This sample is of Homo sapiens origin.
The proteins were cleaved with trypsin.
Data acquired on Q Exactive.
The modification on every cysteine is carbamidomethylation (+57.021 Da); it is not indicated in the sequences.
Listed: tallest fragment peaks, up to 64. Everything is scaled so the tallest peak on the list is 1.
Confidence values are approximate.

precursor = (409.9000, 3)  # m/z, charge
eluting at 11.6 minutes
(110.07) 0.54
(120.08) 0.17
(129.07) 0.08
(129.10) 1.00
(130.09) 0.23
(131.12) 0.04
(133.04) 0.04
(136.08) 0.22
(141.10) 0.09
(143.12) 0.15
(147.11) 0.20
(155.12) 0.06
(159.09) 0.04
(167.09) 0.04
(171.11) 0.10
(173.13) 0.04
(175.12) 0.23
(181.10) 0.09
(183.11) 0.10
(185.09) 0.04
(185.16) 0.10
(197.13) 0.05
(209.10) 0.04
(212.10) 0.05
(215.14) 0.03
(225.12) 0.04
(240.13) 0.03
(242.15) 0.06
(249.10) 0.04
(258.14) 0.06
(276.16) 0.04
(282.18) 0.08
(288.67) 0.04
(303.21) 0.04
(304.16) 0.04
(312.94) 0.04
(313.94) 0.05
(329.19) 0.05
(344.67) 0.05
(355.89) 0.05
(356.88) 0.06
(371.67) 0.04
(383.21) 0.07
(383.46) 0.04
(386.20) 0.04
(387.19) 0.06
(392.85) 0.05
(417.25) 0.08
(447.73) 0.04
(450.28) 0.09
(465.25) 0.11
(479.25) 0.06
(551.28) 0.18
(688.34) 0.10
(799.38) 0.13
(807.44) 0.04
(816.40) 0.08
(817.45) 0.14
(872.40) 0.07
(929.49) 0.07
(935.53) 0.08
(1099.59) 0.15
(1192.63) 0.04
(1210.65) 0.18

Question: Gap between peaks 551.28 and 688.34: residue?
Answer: gap=137.06; residue=histidine (H); residue mass=137.06

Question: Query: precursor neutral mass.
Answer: 1226.678 Da, found by subtracting 1.00728 from the m/z and multiplying the difference by 3.

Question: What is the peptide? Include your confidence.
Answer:
1. KAVIQHFQEK (secure, 99%)

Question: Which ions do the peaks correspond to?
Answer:
| m/z | ion |
|---|---|
| 129.10 | y1-H2O |
| 110.07 | H immonium |
| 130.09 | y1-NH3 |
| 147.11 | y1 |
| 551.28 | y4 |
| 120.08 | F immonium |
| 1099.59 | y9 |
| 143.12 | AV-CO internal |
| 799.38 | y6-NH3 |
| 465.25 | y7(2+) |
| 688.34 | y5 |
| 171.11 | AV internal |
| 183.11 | b2-NH3 |
| 141.10 | b3-H2O(2+) |
| 816.40 | y6 |
| 282.18 | b3-NH3 |
| 929.49 | y7 |
| 258.14 | y2-H2O |
| 242.15 | IQ internal |
| 387.19 | y3-NH3 |
| 344.67 | y5(2+) |
| 386.20 | y3-H2O |
| 276.16 | y2 |

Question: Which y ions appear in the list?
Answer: y1, y2, y4, y5, y6, y7 and y9.

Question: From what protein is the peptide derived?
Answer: Amyloid-beta precursor protein (APP, P05067), residues 429 to 438.